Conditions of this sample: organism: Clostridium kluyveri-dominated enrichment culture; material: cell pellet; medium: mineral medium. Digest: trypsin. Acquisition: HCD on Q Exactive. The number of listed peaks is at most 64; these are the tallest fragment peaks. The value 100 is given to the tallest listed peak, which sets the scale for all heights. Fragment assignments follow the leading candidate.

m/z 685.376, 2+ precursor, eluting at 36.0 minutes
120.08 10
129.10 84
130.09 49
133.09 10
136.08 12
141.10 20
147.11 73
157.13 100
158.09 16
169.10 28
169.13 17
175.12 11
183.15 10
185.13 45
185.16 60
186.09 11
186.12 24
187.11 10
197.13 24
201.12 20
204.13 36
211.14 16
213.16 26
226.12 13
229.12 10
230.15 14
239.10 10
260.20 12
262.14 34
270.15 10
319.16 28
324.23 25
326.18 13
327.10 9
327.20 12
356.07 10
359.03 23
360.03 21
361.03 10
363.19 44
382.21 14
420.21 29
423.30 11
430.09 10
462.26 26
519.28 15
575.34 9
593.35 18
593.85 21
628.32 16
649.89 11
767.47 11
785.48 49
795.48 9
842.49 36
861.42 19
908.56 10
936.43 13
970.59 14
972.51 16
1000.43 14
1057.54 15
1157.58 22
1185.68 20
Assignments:
- 129.10: y1-18
- 130.09: y1-17
- 147.11: y1
- 185.16: a2
- 213.16: b2
- 260.20: y2
- 327.20: b3
- 972.51: y8
- 1157.58: y10
Putative IDs:
- IVNANNNQELLK (confidence 0.90)
Calculated mass: 1368.7361 Da
Intensity explained: 25%
Backbone bonds with an ion: 5 of 11
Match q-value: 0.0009
Order not fixed by the main ion series: I1-V2, N5-L10